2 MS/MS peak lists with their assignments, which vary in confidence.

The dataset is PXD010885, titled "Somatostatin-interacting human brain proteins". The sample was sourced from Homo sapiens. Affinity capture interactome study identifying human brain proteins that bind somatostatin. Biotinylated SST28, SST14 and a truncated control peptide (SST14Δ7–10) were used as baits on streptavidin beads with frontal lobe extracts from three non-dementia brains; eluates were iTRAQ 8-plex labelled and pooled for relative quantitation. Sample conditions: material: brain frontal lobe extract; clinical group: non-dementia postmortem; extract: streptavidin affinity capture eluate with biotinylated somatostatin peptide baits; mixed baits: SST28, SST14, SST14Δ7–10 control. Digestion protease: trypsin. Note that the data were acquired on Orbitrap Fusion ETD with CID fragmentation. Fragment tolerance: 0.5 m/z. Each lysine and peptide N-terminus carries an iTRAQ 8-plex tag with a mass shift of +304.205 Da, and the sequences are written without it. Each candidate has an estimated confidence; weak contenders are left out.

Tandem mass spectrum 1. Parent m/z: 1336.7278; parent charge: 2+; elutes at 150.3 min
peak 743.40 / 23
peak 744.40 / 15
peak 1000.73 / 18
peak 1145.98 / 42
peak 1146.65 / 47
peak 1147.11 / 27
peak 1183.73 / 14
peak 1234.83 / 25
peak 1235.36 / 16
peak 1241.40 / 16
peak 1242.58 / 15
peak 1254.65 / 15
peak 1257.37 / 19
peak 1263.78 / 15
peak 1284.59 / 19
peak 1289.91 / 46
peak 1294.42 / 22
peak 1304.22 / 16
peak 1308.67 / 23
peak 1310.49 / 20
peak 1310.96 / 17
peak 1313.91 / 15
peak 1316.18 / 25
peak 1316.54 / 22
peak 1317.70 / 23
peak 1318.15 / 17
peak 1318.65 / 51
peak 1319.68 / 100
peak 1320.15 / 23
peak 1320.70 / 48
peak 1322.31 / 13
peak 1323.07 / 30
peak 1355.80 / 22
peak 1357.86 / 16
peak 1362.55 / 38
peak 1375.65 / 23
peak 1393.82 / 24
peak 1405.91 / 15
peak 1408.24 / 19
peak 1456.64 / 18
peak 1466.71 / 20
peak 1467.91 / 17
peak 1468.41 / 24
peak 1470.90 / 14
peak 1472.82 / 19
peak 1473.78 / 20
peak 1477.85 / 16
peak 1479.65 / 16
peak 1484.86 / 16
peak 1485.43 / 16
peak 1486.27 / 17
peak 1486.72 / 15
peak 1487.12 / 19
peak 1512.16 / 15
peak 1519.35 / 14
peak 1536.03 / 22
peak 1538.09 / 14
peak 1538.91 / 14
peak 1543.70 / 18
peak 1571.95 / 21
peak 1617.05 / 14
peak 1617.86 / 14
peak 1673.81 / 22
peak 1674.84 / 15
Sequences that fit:
1. NQILNLTTDNAN[Deamidated]ILLQIDNAR (speculative, 25%)
2. NQILNLTTDNANILLQ[Deamidated]IDNAR (speculative, 15%)
3. NQILNLTTDNANILLQIDN[Deamidated]AR (speculative, 5%)
4. none of these (tentative, 55%)
The site of the modification is ambiguous.
Fragment annotation for the leading candidate: 1000.73 b6, 1289.91 a9, 1317.70 b9, 1355.80 y12, 1470.90 y13, 1484.86 b11-18, 1571.95 y14

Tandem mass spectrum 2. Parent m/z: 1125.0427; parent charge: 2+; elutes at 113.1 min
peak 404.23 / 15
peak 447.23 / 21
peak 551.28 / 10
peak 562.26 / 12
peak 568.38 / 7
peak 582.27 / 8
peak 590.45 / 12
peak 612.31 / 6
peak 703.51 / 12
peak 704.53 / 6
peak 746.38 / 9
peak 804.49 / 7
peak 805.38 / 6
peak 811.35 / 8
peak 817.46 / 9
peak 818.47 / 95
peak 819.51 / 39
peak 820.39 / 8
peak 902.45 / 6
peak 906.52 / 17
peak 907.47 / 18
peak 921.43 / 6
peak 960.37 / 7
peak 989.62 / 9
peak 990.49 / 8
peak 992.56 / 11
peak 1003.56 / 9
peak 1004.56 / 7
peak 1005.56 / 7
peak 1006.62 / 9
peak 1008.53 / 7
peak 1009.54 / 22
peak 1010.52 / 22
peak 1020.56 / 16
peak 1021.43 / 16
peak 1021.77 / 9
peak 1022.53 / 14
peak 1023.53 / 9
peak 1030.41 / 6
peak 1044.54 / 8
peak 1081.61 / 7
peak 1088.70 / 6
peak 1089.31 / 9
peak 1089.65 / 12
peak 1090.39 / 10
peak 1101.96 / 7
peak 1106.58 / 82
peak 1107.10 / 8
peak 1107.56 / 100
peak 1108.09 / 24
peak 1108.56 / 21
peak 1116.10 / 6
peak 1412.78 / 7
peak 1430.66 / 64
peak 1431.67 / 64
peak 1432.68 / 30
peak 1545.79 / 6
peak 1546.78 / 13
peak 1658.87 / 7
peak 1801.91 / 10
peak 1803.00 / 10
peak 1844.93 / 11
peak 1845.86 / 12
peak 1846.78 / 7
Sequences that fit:
1. VWLDPN[Deamidated]ETNEIAN[Deamidated]ANSR (fair, 65%)
2. VWLDPNETNEIAN[Deamidated]ANSR via the M+1 peak (speculative, 15%)
3. none of these (speculative, 20%)
The 1 Da shift has two readings: isotope or deamidation.
Fragment annotation for the leading candidate: 404.23 b1, 447.23 y4, 562.26 y5, 590.45 b2, 703.51 b3, 704.53 b3 M+1, 746.38 y7, 818.47 b4, 819.51 b4 M+1, 989.62 y9, 1090.39 y10, 1116.10 precursor-18(2+), 1431.67 y13, 1432.68 y13 M+1, 1546.78 y14, 1845.86 y16, 1846.78 y16 M+1